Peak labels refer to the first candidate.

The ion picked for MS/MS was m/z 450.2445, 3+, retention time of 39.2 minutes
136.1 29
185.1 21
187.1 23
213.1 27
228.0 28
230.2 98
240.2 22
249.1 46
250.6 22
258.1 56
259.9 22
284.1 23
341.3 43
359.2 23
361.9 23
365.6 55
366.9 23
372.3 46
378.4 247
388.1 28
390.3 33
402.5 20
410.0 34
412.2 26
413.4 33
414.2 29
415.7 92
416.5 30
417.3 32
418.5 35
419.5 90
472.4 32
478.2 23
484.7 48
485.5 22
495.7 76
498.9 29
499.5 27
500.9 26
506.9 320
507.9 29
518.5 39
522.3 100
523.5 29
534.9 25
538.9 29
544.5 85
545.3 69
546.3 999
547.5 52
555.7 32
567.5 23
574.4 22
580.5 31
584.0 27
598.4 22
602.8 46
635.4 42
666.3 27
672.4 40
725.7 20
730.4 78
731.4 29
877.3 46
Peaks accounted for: 230.2 (a2); 359.2 (b3); 546.3 (y9²⁺); 730.4 (y6); 731.4 (y6 M+1)
Potential peptides: {"(+57.02)-SITLFPDENKK": "80%", "something unlisted": "20%"}

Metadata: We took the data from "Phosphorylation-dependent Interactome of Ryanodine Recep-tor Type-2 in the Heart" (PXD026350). Organism(s): Mus musculus. The study maps proteins that bind the cardiac ryanodine receptor RyR2 in mouse ventricles and asks how phosphorylation at serine 2814 changes these interactions. Wild-type ventricular lysates were pulled down with anti-RyR2 antibody, IgG isotype control or beads only. Parallel anti-RyR2 pull-downs were done from wild-type, S2814A (non-phosphorylatable) and S2814D (phosphomimetic) knock-in mice. Recorded for this sample: material: heart ventricle lysate. Protease used: trypsin. Tandem mass spectra were obtained on LTQ Orbitrap Discovery by means of CID fragmentation. Low-resolution MS/MS; allow 0.5 m/z on fragment masses.